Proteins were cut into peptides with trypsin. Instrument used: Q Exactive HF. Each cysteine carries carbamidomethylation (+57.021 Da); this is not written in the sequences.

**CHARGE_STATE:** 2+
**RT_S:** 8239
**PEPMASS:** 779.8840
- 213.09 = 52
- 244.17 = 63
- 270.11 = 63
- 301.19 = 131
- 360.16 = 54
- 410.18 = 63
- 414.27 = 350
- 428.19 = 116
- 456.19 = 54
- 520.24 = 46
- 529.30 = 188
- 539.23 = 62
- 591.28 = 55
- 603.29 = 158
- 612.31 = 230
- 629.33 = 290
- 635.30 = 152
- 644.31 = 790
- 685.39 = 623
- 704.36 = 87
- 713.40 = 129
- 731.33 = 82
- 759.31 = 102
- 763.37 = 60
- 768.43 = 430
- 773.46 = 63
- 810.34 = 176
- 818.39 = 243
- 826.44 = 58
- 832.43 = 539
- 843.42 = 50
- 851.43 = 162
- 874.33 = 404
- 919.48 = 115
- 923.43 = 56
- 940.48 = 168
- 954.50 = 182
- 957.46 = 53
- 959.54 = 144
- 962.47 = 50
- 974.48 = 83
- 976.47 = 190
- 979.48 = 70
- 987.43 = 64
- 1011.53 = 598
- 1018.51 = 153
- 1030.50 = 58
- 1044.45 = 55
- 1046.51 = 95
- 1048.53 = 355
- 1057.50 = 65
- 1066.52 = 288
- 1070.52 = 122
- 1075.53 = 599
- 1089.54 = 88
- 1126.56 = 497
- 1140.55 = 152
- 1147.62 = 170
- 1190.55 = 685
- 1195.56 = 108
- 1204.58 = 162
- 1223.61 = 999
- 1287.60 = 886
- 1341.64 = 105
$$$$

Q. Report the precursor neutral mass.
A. With 1.00728 as the proton mass, (m/z − 1.00728) × 2 = 1557.753 Da.

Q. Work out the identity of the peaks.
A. 244.17 (y2); 270.11 (internal PDG); 301.19 (y3); 414.27 (y4); 456.19 (internal PDGW); 529.30 (y5); 612.31 (y12-CH4SO++); 635.30 (y12-H2O++); 644.31 (y12++); 685.39 (y7); 768.43 (y8-CH4SO); 832.43 (y8); 954.50 (y9-CH4SO); 1011.53 (y10-CH4SO); 1018.51 (y9); 1075.53 (y10); 1126.56 (y11-CH4SO); 1190.55 (y11); 1223.61 (y12-CH4SO); 1287.60 (y12)

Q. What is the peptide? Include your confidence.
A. TGIPDGWM(+15.99)GVDIGPK
Confidence: 99%

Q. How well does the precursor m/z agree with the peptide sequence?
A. +2.4 ppm, based on a calculated m/z of 779.8821.